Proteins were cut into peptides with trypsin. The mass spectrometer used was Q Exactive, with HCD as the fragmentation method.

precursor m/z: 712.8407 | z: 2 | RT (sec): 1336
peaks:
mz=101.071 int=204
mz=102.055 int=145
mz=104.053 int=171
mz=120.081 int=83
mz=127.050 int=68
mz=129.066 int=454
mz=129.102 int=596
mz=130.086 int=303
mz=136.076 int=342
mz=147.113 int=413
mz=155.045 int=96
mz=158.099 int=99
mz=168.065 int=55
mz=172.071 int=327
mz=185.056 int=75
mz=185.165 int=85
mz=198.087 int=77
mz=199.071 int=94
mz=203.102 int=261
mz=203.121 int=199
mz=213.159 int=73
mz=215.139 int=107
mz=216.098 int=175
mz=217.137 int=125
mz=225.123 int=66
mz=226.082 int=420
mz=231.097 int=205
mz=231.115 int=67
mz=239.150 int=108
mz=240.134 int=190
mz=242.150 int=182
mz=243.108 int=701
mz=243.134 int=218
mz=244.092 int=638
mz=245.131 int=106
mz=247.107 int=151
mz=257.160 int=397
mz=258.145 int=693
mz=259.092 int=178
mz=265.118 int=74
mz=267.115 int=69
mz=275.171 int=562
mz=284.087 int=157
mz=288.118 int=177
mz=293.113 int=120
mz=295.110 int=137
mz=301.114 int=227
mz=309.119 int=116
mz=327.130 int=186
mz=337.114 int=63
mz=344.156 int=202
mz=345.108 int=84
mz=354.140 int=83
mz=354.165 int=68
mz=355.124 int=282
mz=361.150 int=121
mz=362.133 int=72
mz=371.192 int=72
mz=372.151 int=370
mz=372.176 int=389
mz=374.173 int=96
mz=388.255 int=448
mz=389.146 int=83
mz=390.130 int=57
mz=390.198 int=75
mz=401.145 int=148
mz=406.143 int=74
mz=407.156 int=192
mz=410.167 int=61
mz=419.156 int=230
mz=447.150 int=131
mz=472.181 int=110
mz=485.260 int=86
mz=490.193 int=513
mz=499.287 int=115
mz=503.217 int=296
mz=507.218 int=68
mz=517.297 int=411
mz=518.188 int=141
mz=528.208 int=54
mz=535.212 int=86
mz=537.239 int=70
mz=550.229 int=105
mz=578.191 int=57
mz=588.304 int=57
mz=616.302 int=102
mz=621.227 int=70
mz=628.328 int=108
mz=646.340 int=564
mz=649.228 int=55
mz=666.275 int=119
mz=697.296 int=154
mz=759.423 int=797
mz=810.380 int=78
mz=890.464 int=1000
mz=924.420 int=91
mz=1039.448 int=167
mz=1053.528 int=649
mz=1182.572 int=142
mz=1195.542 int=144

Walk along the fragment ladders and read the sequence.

The precursor m/z of 712.8407 at charge 2+ translates to a neutral mass of 1423.667 Da.

y ions in order from the C-terminus, measured from water plus a proton (19.018):
y1 147.113: +128.095 = K
y2 275.171: +128.058 = Q
y3 388.255: +113.084 = L/I
y4 517.297: +129.042 = E
y5 646.340: +129.043 = E
y6 759.423: +113.083 = L/I
y7 890.464: +131.041 = M
y8 1053.528: +163.064 = Y
y9 1182.572: +129.044 = E
From the final y ion to the full peptide (MH+): 242.10 = a gap, perhaps N + Q

b ions, from the N-terminus, starting at a proton (1.007):
b ion 129.066: +128.059 = a gap, perhaps Q, or A + G
b ion 243.108: +114.042 = N
b ion 372.151: +129.043 = E
b ion 535.212: +163.061 = Y

Result: <gap 128.059>NEYMLEELQK, incomplete where a mass is shown. Any L could be I.

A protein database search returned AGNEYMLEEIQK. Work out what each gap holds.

Gap 128.059 -> AG (128.059)
Peptide mass: 1423.665 Da (calculated).

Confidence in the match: 99%
Peak annotations: y7 (890.464); y6 (759.423); b3 (243.108); y2-NH3 (258.145); y8 (1053.528); internal-NE (244.092); y1-H2O (129.102); y5 (646.340); y2 (275.171); b2 (129.066); y3 (388.255); b3-NH3 (226.082); y1 (147.113); y4 (517.297); y2-H2O (257.160); internal-LEE (372.176); b4 (372.151); immonium Y (136.076); internal-GN (172.071); y1-NH3 (130.086); internal-MLEE (503.217); b4-NH3 (355.124); internal-GNE (301.114); internal-LE (243.134); internal-EE-CO (231.097); a2 (101.071); a4 (344.156); internal-NEY (407.156); internal-IQ (242.150); internal-EE (259.092); internal-NE-CO (216.098); immonium M (104.053); immonium E (102.055); y9 (1182.572); b5-NH3 (518.188); internal-YM (295.110); internal-ML-CO (217.137); internal-EY (293.113); y4-H2O (499.287); y5-H2O (628.328); internal-LE-CO (215.139); internal-ML (245.131); internal-MLE (374.173); b5 (535.212); internal-LEEI (485.260); internal-NEY-H2O (389.146); b4-H2O (354.140); internal-EY-CO (265.118); internal-EIQ (371.192); internal-EYML (537.239); internal-YM-CO (267.115); internal-LEE-H2O (354.165); a5 (507.218); internal-LE-H2O (225.123); b6-NH3 (649.228)